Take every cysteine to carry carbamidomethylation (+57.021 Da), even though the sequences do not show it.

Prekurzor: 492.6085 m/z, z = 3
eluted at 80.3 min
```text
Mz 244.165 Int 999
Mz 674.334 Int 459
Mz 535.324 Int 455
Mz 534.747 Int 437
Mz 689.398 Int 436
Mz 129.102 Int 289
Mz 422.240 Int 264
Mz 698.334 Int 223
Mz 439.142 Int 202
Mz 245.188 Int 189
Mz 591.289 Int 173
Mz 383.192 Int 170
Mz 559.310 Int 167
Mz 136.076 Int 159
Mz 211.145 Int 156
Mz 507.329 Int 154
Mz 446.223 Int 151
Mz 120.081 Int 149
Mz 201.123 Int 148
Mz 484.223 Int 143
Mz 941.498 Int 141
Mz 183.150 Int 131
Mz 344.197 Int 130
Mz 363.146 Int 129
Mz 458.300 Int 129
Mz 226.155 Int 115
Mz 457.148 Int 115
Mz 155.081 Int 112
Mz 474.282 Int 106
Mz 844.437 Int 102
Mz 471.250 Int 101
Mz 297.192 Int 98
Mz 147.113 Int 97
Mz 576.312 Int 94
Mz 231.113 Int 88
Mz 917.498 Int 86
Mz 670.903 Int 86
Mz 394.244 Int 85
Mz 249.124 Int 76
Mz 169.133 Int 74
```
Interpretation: LPPGGIPGIDLSDPK
Match confidence: low
Could also be: LPPGGLPGIDLSDPK, low
Mass alone cannot separate the I and L versions.
Measured neutral mass: 1474.804 Da
Annotated peaks, taking the likeliest candidate: y1-H2O 129.10, y1 147.11, int. PG 155.08, a2 183.15, int. LS 201.12, b2 211.15, y2-H2O 226.16, y2 244.17, int. PGID 383.19, a5 394.24, b5 422.24, y4 446.22, y9++ 471.25, a6 507.33, b6 535.32, y5 559.31, y6 674.33, b8 689.40, y8 844.44, b10 917.50, y9 941.50

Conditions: The biological material was derived from Homo sapiens. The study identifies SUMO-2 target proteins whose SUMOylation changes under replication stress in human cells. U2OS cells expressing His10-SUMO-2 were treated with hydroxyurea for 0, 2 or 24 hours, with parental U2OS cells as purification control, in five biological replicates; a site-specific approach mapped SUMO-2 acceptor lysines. Recorded for this sample: strain: U2OS; treatment: untreated; time: 0 h; extract: His10-SUMO-2 conjugate purification (denaturing). Proteolysis: trypsin. Fragmentation method: HCD.